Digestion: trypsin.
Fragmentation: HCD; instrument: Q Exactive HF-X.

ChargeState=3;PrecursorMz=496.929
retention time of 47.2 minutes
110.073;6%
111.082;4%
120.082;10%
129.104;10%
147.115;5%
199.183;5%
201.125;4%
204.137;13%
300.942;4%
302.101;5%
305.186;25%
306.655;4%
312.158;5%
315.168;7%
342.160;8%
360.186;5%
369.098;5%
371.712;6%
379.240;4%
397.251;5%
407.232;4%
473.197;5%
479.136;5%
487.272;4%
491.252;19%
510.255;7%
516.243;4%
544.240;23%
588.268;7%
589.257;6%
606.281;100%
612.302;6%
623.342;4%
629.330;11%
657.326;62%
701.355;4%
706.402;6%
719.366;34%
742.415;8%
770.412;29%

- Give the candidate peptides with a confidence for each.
  FGHMALIIN(deam)GETGK (confidence 0.99)

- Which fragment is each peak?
  147.115 y1 | 204.137 y2 | 305.186 y3 | 491.252 y5 | 606.281 y6 | 719.366 y7 | 360.186 y7²⁺ | 342.160 b3 | 544.240 b5 | 657.326 b6 | 770.412 b7 | 129.104 y1-H2O | 588.268 y6-H2O | 589.257 y6-NH3 | 701.355 y7-H2O | 516.243 a5 | 629.330 a6 | 742.415 a7 | 302.101 int N(deam)GE | 110.073 imm. H | 120.082 imm. F